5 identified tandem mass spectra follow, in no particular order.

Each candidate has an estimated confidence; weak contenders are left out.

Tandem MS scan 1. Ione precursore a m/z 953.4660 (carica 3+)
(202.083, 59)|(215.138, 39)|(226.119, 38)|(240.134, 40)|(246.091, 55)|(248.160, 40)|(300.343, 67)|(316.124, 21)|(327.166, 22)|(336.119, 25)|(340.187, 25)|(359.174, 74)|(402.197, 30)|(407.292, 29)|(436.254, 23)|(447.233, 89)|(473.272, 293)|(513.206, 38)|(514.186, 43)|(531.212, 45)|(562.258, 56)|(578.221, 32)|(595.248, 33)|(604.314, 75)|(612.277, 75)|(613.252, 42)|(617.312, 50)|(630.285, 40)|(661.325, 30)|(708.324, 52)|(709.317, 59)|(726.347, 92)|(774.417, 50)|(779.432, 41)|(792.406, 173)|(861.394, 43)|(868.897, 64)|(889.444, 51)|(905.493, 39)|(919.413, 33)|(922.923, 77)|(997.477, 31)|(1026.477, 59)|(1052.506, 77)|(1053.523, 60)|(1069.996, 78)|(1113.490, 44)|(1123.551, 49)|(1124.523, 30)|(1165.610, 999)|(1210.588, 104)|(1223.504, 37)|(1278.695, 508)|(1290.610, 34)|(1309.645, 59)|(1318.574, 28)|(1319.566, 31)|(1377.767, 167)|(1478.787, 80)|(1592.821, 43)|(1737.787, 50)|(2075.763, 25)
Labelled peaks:
248.16  y2 +TK
473.27  y4 +PQ
604.31  y5 +M
774.42  y7 +GL
889.44  y8 +D
1052.51  y9 +Y
1123.55  y10 +A
1309.65  y12 +VS
246.09  b2 +NM
359.17  b3 +I
1223.50  b12
1318.57  b13-H2O
1319.57  b13-NH3
327.17  int. PQT
336.12  int. YDG
Ranking: {"NMITGTSQMDGSILVVSAYDGLMPQTK selected as M+1": "highly likely, 90%"}
Calculated mass: 2856.3708 Da

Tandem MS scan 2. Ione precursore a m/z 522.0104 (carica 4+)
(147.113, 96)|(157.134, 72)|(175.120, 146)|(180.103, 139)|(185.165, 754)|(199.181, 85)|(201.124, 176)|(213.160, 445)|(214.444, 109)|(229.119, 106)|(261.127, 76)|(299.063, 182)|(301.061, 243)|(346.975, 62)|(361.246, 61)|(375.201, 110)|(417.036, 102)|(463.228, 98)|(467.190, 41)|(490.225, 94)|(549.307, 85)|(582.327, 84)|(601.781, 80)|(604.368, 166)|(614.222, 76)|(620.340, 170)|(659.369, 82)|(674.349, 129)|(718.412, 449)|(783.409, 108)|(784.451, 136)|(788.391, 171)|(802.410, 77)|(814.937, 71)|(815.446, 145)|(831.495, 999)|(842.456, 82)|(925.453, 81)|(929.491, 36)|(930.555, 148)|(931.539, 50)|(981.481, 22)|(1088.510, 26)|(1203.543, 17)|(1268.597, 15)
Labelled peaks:
175.12  y1 +R
375.20  y3 +AE
490.23  y4 +D
674.35  y6 +LA
788.39  y7 +N
925.45  y8 +H
463.23  y8^2
1088.51  y9 +Y
601.78  y10^2 +N
549.31  b5
620.34  b6 +A
783.41  b7 +Y
Ranking: {"KSLGYAYVNYHNLADAER selected as M+1": "almost certain, 99%"}
Calculated mass: 2083.0123 Da

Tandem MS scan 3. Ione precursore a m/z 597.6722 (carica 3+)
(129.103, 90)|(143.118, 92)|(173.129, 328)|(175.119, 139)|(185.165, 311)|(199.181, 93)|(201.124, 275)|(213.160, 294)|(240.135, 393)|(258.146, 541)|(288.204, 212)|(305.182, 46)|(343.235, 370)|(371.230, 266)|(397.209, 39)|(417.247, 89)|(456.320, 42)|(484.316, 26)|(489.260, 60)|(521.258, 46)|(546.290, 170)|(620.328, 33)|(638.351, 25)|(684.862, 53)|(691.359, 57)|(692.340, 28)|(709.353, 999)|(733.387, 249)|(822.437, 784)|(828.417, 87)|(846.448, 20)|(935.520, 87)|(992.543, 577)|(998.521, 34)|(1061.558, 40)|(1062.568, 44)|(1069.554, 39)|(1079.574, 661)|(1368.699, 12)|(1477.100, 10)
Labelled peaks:
305.18  y3 +GTK
521.26  y5 +SE
620.33  y6 +V
691.36  y7 +A
828.42  y8 +H
998.52  y9 +K[Acetyl]
1069.55  y10 +A
1368.70  y13 +GEL
684.86  y13^2
733.39  y14^2 +P
489.26  y14^3
213.16  b2 +LV
129.10  y1-H2O
185.17  a2
143.12  immonium K(ac)
Ranking: {"LVLPGELAK[Acetyl]HAVSEGTK": "highly likely, 90%"}
Calculated mass: 1789.9938 Da

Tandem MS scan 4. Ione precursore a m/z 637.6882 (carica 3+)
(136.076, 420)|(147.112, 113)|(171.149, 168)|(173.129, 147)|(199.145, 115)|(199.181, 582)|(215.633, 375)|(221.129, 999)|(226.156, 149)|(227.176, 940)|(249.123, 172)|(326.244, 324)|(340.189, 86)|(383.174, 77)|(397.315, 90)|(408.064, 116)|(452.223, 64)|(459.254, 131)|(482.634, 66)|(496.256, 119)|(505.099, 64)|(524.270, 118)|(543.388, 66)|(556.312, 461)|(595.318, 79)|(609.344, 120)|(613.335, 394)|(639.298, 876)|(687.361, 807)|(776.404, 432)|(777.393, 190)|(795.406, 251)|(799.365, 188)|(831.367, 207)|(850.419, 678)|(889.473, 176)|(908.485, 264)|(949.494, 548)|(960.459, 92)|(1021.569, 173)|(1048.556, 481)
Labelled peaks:
147.11  y1 +K
459.25  y5
556.31  y6 +P
613.34  y7 +G
889.47  y9 +IY
795.41  b8
908.49  b9 +I
1021.57  b10 +L
221.13  y5-H2O^2
595.32  y7-H2O
777.39  b8-H2O
383.17  int. PPMG
496.26  int. PPMGI
609.34  int. PPMGIL
136.08  immonium Y
Ranking: {"IGIEPPMGILIYGPPGTGK selected as M+1": "highly likely, 90%"}
Calculated mass: 1909.0383 Da

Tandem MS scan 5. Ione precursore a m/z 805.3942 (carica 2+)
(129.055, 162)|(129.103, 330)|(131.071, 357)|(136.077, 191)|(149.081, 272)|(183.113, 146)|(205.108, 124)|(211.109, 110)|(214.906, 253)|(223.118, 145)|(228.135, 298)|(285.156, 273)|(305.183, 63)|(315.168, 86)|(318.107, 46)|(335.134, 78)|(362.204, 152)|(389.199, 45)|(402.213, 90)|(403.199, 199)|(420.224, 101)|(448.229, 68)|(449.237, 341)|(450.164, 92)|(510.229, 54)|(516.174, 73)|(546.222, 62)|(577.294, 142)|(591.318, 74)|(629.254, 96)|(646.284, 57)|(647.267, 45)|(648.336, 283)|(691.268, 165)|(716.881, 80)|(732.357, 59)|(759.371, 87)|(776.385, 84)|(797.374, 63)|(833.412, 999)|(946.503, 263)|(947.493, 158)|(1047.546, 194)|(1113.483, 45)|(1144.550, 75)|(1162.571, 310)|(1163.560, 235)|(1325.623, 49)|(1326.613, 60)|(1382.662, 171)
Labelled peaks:
305.18  y3 +TGK
362.20  y4 +G
449.24  y5 +S
577.29  y6 +Q
648.34  y7 +A
776.39  y8 +Q
833.41  y9 +G
946.50  y10 +I
1047.55  y11 +T
1162.57  y12 +D
1325.62  y13 +Y
1382.66  y14 +G
228.14  b2 +LN
285.16  b3 +G
129.10  y1-H2O
211.11  b2-NH3
546.22  b5-NH3
646.28  b6-H2O
647.27  b6-NH3
759.37  b7-H2O
335.13  int. NGY
450.16  int. NGYD
136.08  immonium Y
Ranking: {"LNGYDTIGQAQSGTGK": "almost certain, 99%"}
Calculated mass: 1608.7744 Da

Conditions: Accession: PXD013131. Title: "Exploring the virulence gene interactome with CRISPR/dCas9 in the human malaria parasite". Sample origin: Plasmodium falciparum 3D7. Proteins were subjected to digestion with trypsin. MS instrument: Q Exactive HF-X | fragmentation: HCD.